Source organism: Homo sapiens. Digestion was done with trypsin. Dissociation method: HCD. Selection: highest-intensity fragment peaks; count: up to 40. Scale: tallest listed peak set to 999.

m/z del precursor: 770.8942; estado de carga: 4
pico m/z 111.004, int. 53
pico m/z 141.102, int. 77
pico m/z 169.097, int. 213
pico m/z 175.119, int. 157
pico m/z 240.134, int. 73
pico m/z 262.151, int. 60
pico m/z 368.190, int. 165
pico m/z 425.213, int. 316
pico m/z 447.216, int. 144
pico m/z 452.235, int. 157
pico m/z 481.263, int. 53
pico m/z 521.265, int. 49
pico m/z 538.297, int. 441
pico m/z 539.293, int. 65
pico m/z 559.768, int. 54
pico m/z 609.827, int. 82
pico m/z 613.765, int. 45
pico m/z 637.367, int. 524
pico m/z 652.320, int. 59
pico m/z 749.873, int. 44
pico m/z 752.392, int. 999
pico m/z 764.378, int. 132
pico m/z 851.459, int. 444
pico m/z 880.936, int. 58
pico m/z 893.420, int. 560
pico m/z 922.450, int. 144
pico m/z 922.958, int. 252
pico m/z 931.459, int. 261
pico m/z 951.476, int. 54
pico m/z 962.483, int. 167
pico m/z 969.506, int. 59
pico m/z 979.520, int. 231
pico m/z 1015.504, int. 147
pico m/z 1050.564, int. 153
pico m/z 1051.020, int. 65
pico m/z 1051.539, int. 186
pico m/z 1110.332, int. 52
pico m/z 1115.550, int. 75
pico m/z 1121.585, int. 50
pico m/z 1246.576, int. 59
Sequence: GTHRSPQEPQQGKTEVTPAAQVDVLYSR picked at isotope +1 [0.90]
Modified residues: none | Monoisotopic mass: 3078.5483 Da | Explained intensity: 90% | Bond coverage: 17 of 27 | From protein: Lck-interacting transmembrane adapter 1 (LIME1, Q9H400) | Residues whose order the peaks leave open: G1-R4, S5-Q7, P9-Q10, G12-V16
Ion assignments:
141.10  int. PA-CO
169.10  int. PA
175.12  y1
240.13  int. PAA
262.15  y2
368.19  y6-NH3++
425.21  y3
447.22  b8++
452.24  b4
481.26  y8-H2O++
538.30  y4
539.29  int. PQQGK
559.77  b10++
609.83  y11++
637.37  y5
752.39  y6
764.38  b7
851.46  y7
880.94  b16++
893.42  b8
922.45  b17-H2O++
922.96  b17-H2O++ isotope
931.46  b17++
962.48  y8-NH3
979.52  y8
1015.50  b19++
1050.56  y9
1051.02  b20++
1121.59  y10
1246.58  b11